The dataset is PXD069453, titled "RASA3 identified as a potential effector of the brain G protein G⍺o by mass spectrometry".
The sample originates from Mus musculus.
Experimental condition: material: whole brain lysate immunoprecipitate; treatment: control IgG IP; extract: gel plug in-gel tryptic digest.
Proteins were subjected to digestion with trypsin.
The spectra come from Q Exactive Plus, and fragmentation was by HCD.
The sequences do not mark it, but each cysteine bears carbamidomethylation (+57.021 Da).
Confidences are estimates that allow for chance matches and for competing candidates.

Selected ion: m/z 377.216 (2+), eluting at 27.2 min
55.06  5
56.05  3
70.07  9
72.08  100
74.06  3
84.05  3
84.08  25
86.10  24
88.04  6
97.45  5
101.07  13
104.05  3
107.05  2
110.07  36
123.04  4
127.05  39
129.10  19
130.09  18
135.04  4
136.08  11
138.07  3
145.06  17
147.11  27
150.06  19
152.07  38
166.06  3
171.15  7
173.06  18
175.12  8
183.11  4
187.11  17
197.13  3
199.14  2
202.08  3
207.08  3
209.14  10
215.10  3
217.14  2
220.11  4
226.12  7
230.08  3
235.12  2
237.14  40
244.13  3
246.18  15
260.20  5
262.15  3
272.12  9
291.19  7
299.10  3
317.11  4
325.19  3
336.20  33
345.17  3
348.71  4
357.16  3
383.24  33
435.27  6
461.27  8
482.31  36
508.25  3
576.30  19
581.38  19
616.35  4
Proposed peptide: GDVVHVK
Confidence in the match: very strong, 99%
Formula: C33H56N10O10 | Calculated mass: 752.4181 Da | Share of listed intensity explained: 64% | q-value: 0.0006
Ion assignments:
mz,ion
72.08,V immonium
84.08,K-NH3 immonium
88.04,D immonium
110.07,H immonium
129.10,y1-H2O
130.09,y1-NH3
145.06,a2
147.11,y1
171.15,internal-VV-CO
173.06,b2
187.11,internal-DV-CO
199.14,internal-VV
209.14,internal-VH-CO
215.10,internal-DV
237.14,internal-VH
244.13,a3
246.18,y2
272.12,b3
291.19,y5^2
336.20,internal-VVH
348.71,y6^2
383.24,y3
435.27,internal-VVHV
482.31,y4
508.25,b5
581.38,y5